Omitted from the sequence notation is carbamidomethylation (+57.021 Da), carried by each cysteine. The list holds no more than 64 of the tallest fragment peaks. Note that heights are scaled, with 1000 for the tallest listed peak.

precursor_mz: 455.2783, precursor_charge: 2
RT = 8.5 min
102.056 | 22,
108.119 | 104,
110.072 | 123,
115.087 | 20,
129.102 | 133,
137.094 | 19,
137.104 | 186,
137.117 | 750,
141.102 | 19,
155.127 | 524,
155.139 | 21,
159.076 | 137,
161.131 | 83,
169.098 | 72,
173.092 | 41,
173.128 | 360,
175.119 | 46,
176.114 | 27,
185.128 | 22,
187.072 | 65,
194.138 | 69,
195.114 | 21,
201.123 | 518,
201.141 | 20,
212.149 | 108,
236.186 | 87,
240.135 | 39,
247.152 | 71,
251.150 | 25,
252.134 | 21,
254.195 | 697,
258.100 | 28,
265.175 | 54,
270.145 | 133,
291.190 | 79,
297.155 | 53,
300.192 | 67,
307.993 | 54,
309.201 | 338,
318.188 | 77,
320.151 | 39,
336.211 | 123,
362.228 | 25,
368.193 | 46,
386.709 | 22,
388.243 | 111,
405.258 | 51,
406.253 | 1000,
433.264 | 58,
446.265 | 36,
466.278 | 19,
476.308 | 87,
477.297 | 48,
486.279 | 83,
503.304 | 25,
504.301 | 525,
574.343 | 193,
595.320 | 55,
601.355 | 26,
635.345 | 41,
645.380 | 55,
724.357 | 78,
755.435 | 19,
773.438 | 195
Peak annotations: 155.127 [y1 +K[Label:13C(6)15N(2)]]; 212.149 [y2 +G]; 309.201 [y3 +P]; 406.253 [y4 +P]; 574.343 [y6 +PA]; 645.380 [y7 +A]; 773.438 [y9 +GA]; 194.138 [b2 +K[Label:13C(6)15N(2)]G]; 265.175 [b3 +A]; 336.211 [b4 +A]; 433.264 [b5 +P]; 504.301 [b6 +A]; 601.355 [b7 +P]; 755.435 [b9 +PG]; 137.117 [y1-H2O]; 291.190 [y3-H2O]; 388.243 [y4-H2O]; 476.308 [a6]; 141.102 [AP-CO internal]; 169.098 [AP internal]; 195.114 [PP internal]; 240.135 [AAP internal]; 252.134 [PPG internal]; 297.155 [GAAP internal]
Interpretation: K[Label:13C(6)15N(2)]GAAPAPPGK[Label:13C(6)15N(2)], confident, 99%
Calculated monoisotopic mass: 908.5414 Da
Error: +0.7 ppm
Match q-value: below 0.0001
Organism: Homo sapiens

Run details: Sample organism: Homo sapiens. Experimental condition: strain: HEK293T; material: nuclear extract pull-down; extract: mononucleosome pull-down, in-gel digest; bait: H2AK119ub1 mononucleosome and unmodified H2A mononucleosome mixed. Proteins were proteolysed with trypsin. Instrument used: Q Exactive. Fragmentation used: HCD.